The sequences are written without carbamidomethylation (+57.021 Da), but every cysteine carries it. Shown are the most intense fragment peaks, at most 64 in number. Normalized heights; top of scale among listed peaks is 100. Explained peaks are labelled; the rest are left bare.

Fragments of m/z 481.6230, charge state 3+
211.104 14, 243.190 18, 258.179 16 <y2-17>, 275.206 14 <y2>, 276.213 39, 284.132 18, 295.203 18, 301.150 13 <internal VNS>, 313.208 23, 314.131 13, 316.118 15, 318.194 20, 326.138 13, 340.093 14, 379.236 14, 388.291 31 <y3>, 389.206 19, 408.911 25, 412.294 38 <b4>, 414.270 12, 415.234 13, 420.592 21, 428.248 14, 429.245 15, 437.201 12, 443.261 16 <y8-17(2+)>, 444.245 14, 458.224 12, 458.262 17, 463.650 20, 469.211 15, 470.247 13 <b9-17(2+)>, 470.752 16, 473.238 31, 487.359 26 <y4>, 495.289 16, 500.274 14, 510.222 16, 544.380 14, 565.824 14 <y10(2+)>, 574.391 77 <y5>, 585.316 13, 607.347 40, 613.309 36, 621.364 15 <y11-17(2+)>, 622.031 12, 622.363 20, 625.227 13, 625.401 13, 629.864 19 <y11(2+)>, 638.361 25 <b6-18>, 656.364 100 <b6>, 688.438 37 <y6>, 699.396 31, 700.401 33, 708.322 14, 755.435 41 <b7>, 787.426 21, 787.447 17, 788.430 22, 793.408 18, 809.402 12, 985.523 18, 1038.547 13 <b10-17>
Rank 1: ALKVEDVNSVLKK [0.99]
PTMs: none | Chemical formula: C64H115N17O20 | Intensity explained: 37% | Bonds covered: 9 of 12 | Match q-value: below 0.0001 | From protein: Peptidase family M16 domain protein (Fjoh_2253, A5FHP1) | Protein positions: 881-893 | Species: Flavobacterium johnsoniae | Order taken from the database: A1-L2, E5-D6

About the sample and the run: Source species: Flavobacterium johnsoniae. Sample details: medium: CYE medium. Digestion was done with trypsin. Instrument: timsTOF Pro.